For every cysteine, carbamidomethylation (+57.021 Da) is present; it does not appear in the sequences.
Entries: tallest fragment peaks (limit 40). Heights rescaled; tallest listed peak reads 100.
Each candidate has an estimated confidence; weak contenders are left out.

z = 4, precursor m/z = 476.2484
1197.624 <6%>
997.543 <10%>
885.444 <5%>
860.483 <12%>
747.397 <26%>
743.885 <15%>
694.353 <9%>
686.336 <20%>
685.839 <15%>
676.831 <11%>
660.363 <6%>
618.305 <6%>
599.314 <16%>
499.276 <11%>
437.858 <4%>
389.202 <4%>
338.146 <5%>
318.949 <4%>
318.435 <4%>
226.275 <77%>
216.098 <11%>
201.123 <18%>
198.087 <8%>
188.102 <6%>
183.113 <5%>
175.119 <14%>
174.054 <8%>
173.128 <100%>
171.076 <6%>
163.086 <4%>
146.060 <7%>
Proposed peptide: SLNTVW[+3.9949]AEHLSEEVKR [90%]
Elemental formula: C82H132N24O28 | Calculated monoisotopic mass: 1900.9643 Da | Intensity explained: 69% | Bonds covered: 10 of 15 | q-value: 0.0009 | Precursor neutral mass: 1900.964 Da | Order not shown by the fragments: S1-L2, N3-T4, A7-E8, E13-K15
Identified fragments: 173.128 -> a2, 175.119 -> y1, 183.113 -> b2-H2O, 188.102 -> int NT-CO, 198.087 -> int NT-H2O, 201.123 -> b2, 216.098 -> int NT, 338.146 -> int AEH, 499.276 -> y8^2, 599.314 -> y10^2, 660.363 -> y5, 685.839 -> y11-NH3^2, 686.336 -> b12^2, 694.353 -> y11^2, 743.885 -> y12^2, 747.397 -> y6, 860.483 -> y7, 997.543 -> y8, 1197.624 -> y10

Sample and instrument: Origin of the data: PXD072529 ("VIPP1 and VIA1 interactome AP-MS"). The study's record names Synechocystis sp. PCC 6803 and Chlamydomonas reinhardtii. Conditions of this sample: extract: co-immunoprecipitation eluate, in-gel trypsin digest. The protease here was trypsin. Fragmentation mode: HCD.